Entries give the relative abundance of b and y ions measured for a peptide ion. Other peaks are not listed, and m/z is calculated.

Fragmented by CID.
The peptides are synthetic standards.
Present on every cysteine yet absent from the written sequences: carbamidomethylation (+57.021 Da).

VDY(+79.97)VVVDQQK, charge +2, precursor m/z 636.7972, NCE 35
[215.103,3] "b2";
[275.171,3] "y2";
[358.701,5] "y6^2";
[403.230,10] "y3";
[408.235,3] "y7^2";
[458.132,46] "b3";
[518.257,100] "y4";
[529.750,4] "y8^2";
[557.201,67] "b4";
[587.263,15] "y9^2";
[617.325,100] "y5";
[656.269,48] "b5";
[716.394,63] "y6";
[755.338,38] "b6";
[815.462,23] "y7";
[870.365,9] "b7";
[998.423,4] "b8";
[1058.492,18] "y8";
[1126.482,7] "b9";
[1173.519,4] "y9"

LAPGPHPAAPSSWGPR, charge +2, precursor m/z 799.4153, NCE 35
[573.314,3] "b6";
[630.318,2] "y12^2";
[707.355,100] "y14^2";
[741.404,2] "b8";
[742.873,4] "y15^2";
[786.389,3] "y7";
[857.426,2] "y8";
[1025.516,13] "y10"

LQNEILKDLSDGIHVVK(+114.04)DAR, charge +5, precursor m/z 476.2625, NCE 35
[175.119,3] "y1";
[181.095,2] "y3^2";
[242.150,20] "b2";
[246.156,52] "y2";
[302.164,5] "y4^2";
[313.510,5] "y7^3";
[351.698,16] "y5^2";
[356.193,3] "b3";
[361.183,22] "y3";
[370.212,55] "y9^3";
[401.233,6] "y6^2";
[408.555,13] "y10^3";
[420.253,4] "b7^2";
[437.565,6] "y11^3";
[469.762,20] "y7^2";
[485.235,12] "b4";
[513.602,2] "y13^3";
[526.304,47] "y8^2";
[534.308,100] "b9^2";
[554.815,42] "y9^2";
[556.301,23] "y14^3";
[559.305,48] "b15^3";
[577.824,8] "b10^2";
[592.328,14] "b16^3";
[593.995,51] "y15^3";
[598.320,16] "b5";
[603.321,6] "y4";
[612.328,46] "y10^2";
[631.690,37] "y16^3";
[635.338,27] "b11^2";
[655.844,18] "y11^2";
[663.849,3] "b12^2";
[674.704,40] "y17^3";
[702.389,4] "y5";
[711.404,12] "b6";
[712.386,8] "y12^2";
[720.391,2] "b13^2";
[769.900,7] "y13^2";
[788.920,2] "b14^2";
[801.458,2] "y6";
[838.454,3] "b15^2";
[839.499,2] "b7";
[954.525,1] "b8"